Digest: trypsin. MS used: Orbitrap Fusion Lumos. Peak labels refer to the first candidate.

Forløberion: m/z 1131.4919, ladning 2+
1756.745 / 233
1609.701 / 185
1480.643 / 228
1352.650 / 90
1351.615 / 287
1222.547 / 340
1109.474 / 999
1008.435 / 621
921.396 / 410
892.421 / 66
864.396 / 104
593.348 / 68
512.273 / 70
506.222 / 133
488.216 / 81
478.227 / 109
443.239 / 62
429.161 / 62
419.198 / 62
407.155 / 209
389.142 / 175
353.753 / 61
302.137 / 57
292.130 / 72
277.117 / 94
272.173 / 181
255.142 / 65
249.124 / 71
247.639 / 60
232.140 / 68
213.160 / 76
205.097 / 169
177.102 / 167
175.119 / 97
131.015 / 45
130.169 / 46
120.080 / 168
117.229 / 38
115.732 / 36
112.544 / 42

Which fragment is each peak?
175.119  y1
272.173  y2
443.239  y4
921.396  y9
1008.435  y10
1109.474  y11
1222.547  y12
1351.615  y13
1480.643  y14
1609.701  y15
1756.745  y16
205.097  b2
292.130  b3
407.155  b4
506.222  b5
255.142  y2-NH3
389.142  b4-H2O
488.216  b5-H2O
177.102  a2
478.227  a5
249.124  internal FE-CO
277.117  internal FE
302.137  internal SDV
120.080  immonium F

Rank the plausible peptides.
GFSDVFEEEITSGGFC[+57.0215]GGNPR
How sure: very high

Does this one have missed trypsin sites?
No.

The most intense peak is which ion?
At m/z 1109.474: y11, corresponding to the last 11 residues (TSGGFCGGNPR), charge 1+.

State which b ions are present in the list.
b2, b3, b4 and b5.